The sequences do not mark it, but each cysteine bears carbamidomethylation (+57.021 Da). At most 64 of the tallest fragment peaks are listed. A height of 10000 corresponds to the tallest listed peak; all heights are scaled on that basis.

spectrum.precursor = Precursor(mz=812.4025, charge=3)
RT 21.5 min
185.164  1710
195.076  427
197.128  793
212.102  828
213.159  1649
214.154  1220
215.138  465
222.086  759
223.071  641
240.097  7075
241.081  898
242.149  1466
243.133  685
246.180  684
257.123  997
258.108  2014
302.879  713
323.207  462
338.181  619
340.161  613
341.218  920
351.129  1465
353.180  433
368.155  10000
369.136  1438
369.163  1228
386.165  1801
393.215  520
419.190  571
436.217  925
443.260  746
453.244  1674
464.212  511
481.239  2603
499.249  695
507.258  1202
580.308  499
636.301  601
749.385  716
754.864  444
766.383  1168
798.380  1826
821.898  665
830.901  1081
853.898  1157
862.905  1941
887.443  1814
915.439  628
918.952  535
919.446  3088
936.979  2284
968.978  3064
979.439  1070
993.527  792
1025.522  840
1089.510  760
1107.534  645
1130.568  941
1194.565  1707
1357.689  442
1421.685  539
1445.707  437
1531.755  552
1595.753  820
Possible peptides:
#1 EQQIVIQ[Deamidated]SSGGLSKDDIENM[Oxidation]VK	0.99
Chemical formula: C101H171N27O40S; Precursor mass error: -1.7 ppm; Explained intensity: 82%; Bond coverage: 16 of 21; Source protein: Stress-70 protein, mitochondrial (Hspa9, P38647); Species: Mus musculus; Observed mass: 2434.186 Da; Order not fixed by the main ion series: E1-Q2, G10-L12, V21-K22
Assignments:
185.164  1710 "int. IV-28"
195.076  427 "none"
197.128  793 "none"
212.102  828 "none"
213.159  1649 "int. IV"
214.154  1220 "int. QI-28"
215.138  465 "int. IQ[Deamidated]-28"
222.086  759 "none"
223.071  641 "none"
240.097  7075 "b_2-18"
241.081  898 "b_2-17"
242.149  1466 "int. QI"
243.133  685 "int. IQ[Deamidated]"
246.180  684 "y_2"
257.123  997 "int. QQ"
258.108  2014 "b_2"
302.879  713 "none"
323.207  462 "none"
338.181  619 "none"
340.161  613 "none"
341.218  920 "int. QIV"
351.129  1465 "none"
353.180  433 "none"
368.155  10000 "b_3-18"
369.136  1438 "b_3-17"
369.163  1228 "none"
386.165  1801 "b_3"
393.215  520 "y_3"
419.190  571 "none"
436.217  925 "none"
443.260  746 "y_4-64"
453.244  1674 "none"
464.212  511 "none"
481.239  2603 "b_4-18"
499.249  695 "b_4"
507.258  1202 "y_4"
580.308  499 "b_5-18"
636.301  601 "y_5"
749.385  716 "y_6"
754.864  444 "y_14^2"
766.383  1168 "y_15-64^2"
798.380  1826 "y_15^2"
821.898  665 "none"
830.901  1081 "y_16-64^2"
853.898  1157 "y_16-18^2"
862.905  1941 "y_16^2"
887.443  1814 "y_17-64^2"
915.439  628 "y_8-64"
918.952  535 "none"
919.446  3088 "y_17^2"
936.979  2284 "y_18-64^2"
968.978  3064 "y_18^2"
979.439  1070 "y_8"
993.527  792 "y_19-64^2"
1025.522  840 "y_19^2"
1089.510  760 "none"
1107.534  645 "y_9"
1130.568  941 "y_10-64"
1194.565  1707 "y_10"
1357.689  442 "y_13-64"
1421.685  539 "y_13"
1445.707  437 "none"
1531.755  552 "y_15-64"
1595.753  820 "y_15"

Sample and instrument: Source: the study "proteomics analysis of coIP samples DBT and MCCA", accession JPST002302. The sample was taken from Mus musculus. The sample: genotype: wild type; treatment: anti-DBT antibody pull-down. Enzymatic digestion was performed using trypsin. The peptide ions were fragmented by HCD; the mass spectrometer was Q Exactive.